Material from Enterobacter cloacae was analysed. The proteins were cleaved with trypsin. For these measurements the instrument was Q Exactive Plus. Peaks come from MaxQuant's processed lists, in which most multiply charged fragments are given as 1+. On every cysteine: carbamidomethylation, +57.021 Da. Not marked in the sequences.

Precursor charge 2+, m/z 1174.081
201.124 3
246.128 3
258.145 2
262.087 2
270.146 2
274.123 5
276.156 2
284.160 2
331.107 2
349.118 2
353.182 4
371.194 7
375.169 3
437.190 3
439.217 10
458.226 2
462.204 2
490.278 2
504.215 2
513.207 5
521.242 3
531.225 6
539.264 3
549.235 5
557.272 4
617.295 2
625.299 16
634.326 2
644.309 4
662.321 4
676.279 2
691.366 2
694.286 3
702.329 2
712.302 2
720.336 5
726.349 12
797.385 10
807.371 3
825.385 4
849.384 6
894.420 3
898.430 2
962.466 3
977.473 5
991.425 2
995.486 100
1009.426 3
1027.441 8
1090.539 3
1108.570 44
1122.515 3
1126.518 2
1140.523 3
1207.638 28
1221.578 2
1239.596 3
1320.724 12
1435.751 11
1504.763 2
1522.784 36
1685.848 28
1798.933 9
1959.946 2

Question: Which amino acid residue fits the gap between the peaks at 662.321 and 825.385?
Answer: With a residue mass of 163.063, tyrosine (Y) matches the gap of 163.064.

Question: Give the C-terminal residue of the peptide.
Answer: Lysine, i.e. K.

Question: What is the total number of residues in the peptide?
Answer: 20 amino acid residues.

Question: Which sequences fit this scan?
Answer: LSSTCLYSDIVLPTATWYEK
Est. probability: 99%
Next best: none

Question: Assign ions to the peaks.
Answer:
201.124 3 b2
246.128 3 int. CL-CO
258.145 2 y2-H2O
262.087 2 int. TC
270.146 2 b3-H2O
274.123 5 int. CL
276.156 2 y2
284.160 2 none
331.107 2 int. STC-H2O
349.118 2 int. STC
353.182 4 none
371.194 7 b4-H2O
375.169 3 int. TCL
437.190 3 int. CLY
439.217 10 y3
458.226 2 none
462.204 2 int. STCL
490.278 2 none
504.215 2 none
513.207 5 none
521.242 3 a5
531.225 6 b5-H2O
539.264 3 none
549.235 5 b5
557.272 4 int. PTATW
617.295 2 none
625.299 16 y4
634.326 2 a6
644.309 4 b6-H2O
662.321 4 b6
676.279 2 none
691.366 2 none
694.286 3 none
702.329 2 none
712.302 2 none
720.336 5 int. PTATWY
726.349 12 y5
797.385 10 y6
807.371 3 b7-H2O
825.385 4 b7
849.384 6 none
894.420 3 none
898.430 2 y7
962.466 3 none
977.473 5 y8-H2O
991.425 2 none
995.486 100 y8
1009.426 3 b9-H2O
1027.441 8 b9
1090.539 3 none
1108.570 44 y9
1122.515 3 b10-H2O
1126.518 2 none
1140.523 3 b10
1207.638 28 y10
1221.578 2 b11-H2O
1239.596 3 b11
1320.724 12 y11
1435.751 11 y12
1504.763 2 y13-H2O
1522.784 36 y13
1685.848 28 y14
1798.933 9 y15
1959.946 2 none

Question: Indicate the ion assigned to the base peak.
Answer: The annotation at m/z 995.486 is y8, which stands for the last 8 residues (PTATWYEK), charge 1+.

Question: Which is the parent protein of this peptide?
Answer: nitrate reductase (quinone) (narG, A0A0M7FS74), residues 776 to 795 (other genes whose proteins hold it: 8).

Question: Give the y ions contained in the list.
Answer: y2, y3, y4, y5, y6, y7, y8, y9, y10, y11, y12, y13, y14 and y15.